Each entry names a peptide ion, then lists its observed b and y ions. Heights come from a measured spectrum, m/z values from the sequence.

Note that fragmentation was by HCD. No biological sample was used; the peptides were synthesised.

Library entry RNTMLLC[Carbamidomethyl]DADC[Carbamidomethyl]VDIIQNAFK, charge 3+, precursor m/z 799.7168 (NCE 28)
m/z=147.113 intensity=9 label=y1
m/z=183.113 intensity=1 label=y3++
m/z=271.151 intensity=1 label=b2
m/z=294.181 intensity=16 label=y2
m/z=308.665 intensity=1 label=b5++
m/z=365.218 intensity=11 label=y3
m/z=372.199 intensity=4 label=b3
m/z=445.223 intensity=2 label=b7++
m/z=479.261 intensity=19 label=y4
m/z=502.736 intensity=9 label=b8++
m/z=503.239 intensity=22 label=b4
m/z=538.255 intensity=7 label=b9++
m/z=595.768 intensity=10 label=b10++
m/z=607.320 intensity=37 label=y5
m/z=616.324 intensity=57 label=b5
m/z=675.784 intensity=8 label=b11++
m/z=720.404 intensity=59 label=y6
m/z=725.318 intensity=2 label=b12++
m/z=729.408 intensity=72 label=b6
m/z=782.831 intensity=19 label=b13++
m/z=833.488 intensity=22 label=y7
m/z=839.373 intensity=5 label=b14++
m/z=889.438 intensity=21 label=b7
m/z=891.413 intensity=4 label=y15++
m/z=948.515 intensity=100 label=y8
m/z=1004.465 intensity=24 label=b8
m/z=1047.583 intensity=28 label=y9
m/z=1052.485 intensity=5 label=b18++
m/z=1075.502 intensity=14 label=b9
m/z=1190.529 intensity=29 label=b10
m/z=1207.614 intensity=11 label=y10
m/z=1322.641 intensity=13 label=y11
m/z=1350.560 intensity=8 label=b11
m/z=1449.628 intensity=2 label=b12
m/z=1508.705 intensity=2 label=y13
m/z=1564.655 intensity=4 label=b13

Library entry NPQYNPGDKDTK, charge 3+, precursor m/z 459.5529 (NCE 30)
m/z=147.113 intensity=11 label=y1
m/z=212.103 intensity=5 label=b2
m/z=248.160 intensity=100 label=y2
m/z=340.162 intensity=6 label=b3
m/z=363.187 intensity=5 label=y3
m/z=380.695 intensity=37 label=y7++
m/z=437.717 intensity=9 label=y8++
m/z=491.282 intensity=6 label=y4
m/z=503.225 intensity=15 label=b4
m/z=519.249 intensity=16 label=y9++
m/z=565.249 intensity=2 label=b10++
m/z=606.309 intensity=8 label=y5
m/z=617.268 intensity=4 label=b5
m/z=631.804 intensity=9 label=y11++
m/z=663.331 intensity=9 label=y6
m/z=760.384 intensity=31 label=y7
m/z=874.427 intensity=5 label=y8
m/z=1037.490 intensity=3 label=y9

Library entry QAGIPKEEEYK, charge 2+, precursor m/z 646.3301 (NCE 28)
m/z=147.113 intensity=8 label=y1
m/z=200.103 intensity=14 label=b2
m/z=257.124 intensity=16 label=b3
m/z=310.176 intensity=24 label=y2
m/z=370.208 intensity=15 label=b4
m/z=461.729 intensity=25 label=y7++
m/z=546.782 intensity=5 label=y9++
m/z=568.261 intensity=4 label=y4
m/z=582.301 intensity=8 label=y10++
m/z=697.304 intensity=5 label=y5
m/z=825.399 intensity=4 label=y6
m/z=922.452 intensity=100 label=y7
m/z=982.484 intensity=8 label=b9
m/z=1092.557 intensity=20 label=y9
m/z=1145.547 intensity=4 label=b10
m/z=1163.594 intensity=4 label=y10

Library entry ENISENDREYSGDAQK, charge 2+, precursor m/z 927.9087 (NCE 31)
m/z=147.113 intensity=44 label=y1
m/z=244.093 intensity=95 label=b2
m/z=275.171 intensity=30 label=y2
m/z=346.208 intensity=100 label=y3
m/z=357.177 intensity=19 label=b3
m/z=444.209 intensity=9 label=b4
m/z=461.235 intensity=6 label=y4
m/z=518.257 intensity=19 label=y5
m/z=605.289 intensity=32 label=y6
m/z=641.787 intensity=6 label=y11++
m/z=749.824 intensity=36 label=y13++
m/z=768.352 intensity=10 label=y7
m/z=806.366 intensity=27 label=y14++
m/z=854.856 intensity=8 label=b15++
m/z=863.387 intensity=43 label=y15++
m/z=1053.496 intensity=34 label=y9
m/z=1087.465 intensity=9 label=b9
m/z=1250.528 intensity=20 label=b10
m/z=1282.566 intensity=11 label=y11
m/z=1337.560 intensity=14 label=b11
m/z=1411.608 intensity=10 label=y12
m/z=1498.641 intensity=19 label=y13
m/z=1509.609 intensity=60 label=b13
m/z=1580.646 intensity=25 label=b14

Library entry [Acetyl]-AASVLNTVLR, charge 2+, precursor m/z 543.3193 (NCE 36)
m/z=175.119 intensity=12 label=y1
m/z=185.092 intensity=21 label=b2
m/z=272.124 intensity=18 label=b3
m/z=288.203 intensity=7 label=y2
m/z=358.227 intensity=1 label=y6++
m/z=371.193 intensity=7 label=b4
m/z=387.271 intensity=5 label=y3
m/z=484.277 intensity=2 label=b5
m/z=488.319 intensity=11 label=y4
m/z=602.362 intensity=48 label=y5
m/z=715.446 intensity=100 label=y6
m/z=814.515 intensity=24 label=y7
m/z=901.547 intensity=18 label=y8
m/z=911.520 intensity=1 label=b9
m/z=972.584 intensity=4 label=y9

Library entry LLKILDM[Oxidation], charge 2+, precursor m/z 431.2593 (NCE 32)
m/z=166.053 intensity=56 label=y1
m/z=227.175 intensity=27 label=b2
m/z=281.080 intensity=33 label=y2
m/z=355.270 intensity=23 label=b3
m/z=394.164 intensity=37 label=y3
m/z=468.354 intensity=19 label=b4
m/z=635.343 intensity=100 label=y5
m/z=696.465 intensity=5 label=b6
m/z=748.427 intensity=30 label=y6

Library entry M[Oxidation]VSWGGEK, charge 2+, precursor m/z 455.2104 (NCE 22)
m/z=147.113 intensity=3 label=y1
m/z=247.111 intensity=32 label=b2
m/z=332.158 intensity=1 label=y6++
m/z=333.177 intensity=4 label=y3
m/z=334.143 intensity=6 label=b3
m/z=390.198 intensity=14 label=y4
m/z=576.278 intensity=14 label=y5
m/z=663.310 intensity=100 label=y6
m/z=762.378 intensity=11 label=y7

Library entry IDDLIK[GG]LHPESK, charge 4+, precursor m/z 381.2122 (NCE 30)
m/z=147.113 intensity=11 label=y1
m/z=229.118 intensity=19 label=b2
m/z=230.624 intensity=18 label=y4++
m/z=234.145 intensity=45 label=y2
m/z=299.153 intensity=3 label=y5++
m/z=344.145 intensity=52 label=b3
m/z=355.695 intensity=7 label=y6++
m/z=355.873 intensity=1 label=y8+++
m/z=363.187 intensity=8 label=y3
m/z=393.568 intensity=2 label=y9+++
m/z=430.235 intensity=2 label=b10+++
m/z=457.229 intensity=7 label=b4
m/z=459.245 intensity=2 label=b11+++
m/z=460.240 intensity=100 label=y4
m/z=476.764 intensity=31 label=y7++
m/z=533.306 intensity=34 label=y8++
m/z=589.848 intensity=8 label=y9++
m/z=597.299 intensity=26 label=y5
m/z=647.362 intensity=3 label=y10++
m/z=710.383 intensity=29 label=y6
m/z=952.521 intensity=12 label=y7